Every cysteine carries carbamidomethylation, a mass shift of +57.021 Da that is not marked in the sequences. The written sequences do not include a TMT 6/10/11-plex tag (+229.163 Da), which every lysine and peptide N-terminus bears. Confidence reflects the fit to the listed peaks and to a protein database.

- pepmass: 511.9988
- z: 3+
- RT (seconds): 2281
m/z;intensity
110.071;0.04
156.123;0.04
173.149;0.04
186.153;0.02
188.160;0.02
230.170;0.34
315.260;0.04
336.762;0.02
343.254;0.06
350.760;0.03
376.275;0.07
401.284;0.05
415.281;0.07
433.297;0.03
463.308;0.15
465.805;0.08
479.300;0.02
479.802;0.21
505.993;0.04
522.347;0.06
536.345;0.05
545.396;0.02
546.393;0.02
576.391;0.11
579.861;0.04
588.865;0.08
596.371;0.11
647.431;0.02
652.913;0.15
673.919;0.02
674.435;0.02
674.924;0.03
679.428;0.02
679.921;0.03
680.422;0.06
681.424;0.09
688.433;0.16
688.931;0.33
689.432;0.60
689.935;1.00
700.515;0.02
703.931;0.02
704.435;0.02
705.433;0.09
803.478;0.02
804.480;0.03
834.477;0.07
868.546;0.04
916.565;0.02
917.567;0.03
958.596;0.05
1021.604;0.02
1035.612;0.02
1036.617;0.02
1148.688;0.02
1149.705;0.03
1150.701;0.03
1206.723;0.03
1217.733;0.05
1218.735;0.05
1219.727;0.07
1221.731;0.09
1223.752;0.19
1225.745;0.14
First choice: LKEEISK
Chance of being right: 90%
PTMs: only the fixed ones
Formula: C61[13C]12H127N12[15N]3O19
Calculated monoisotopic mass: 1532.9746 Da
Precursor error: -0.0 ppm
Share of listed intensity explained: 28%
Bonds covered: 6 of 6
Residues whose order the peaks leave open: none
Fragment assignments:
ion	m/z
y1	376.275
y2	463.308
y3	576.391
y4	705.433
y5	834.477
y6++	596.371
b1	343.254
b2	700.515
b2++	350.760
b3++	415.281
b4	958.596
b4++	479.802
b5++	536.345
b6++	579.861
a1	315.260
precursor-H2O+++	505.993
whole tag	230.170

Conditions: Origin (species): Mus musculus. The sample: strain: C57BL/6N; sex: male and female mixed in TMT set. Digest: trypsin. MS2 spectra: HCD, acquired on Orbitrap Exploris 240.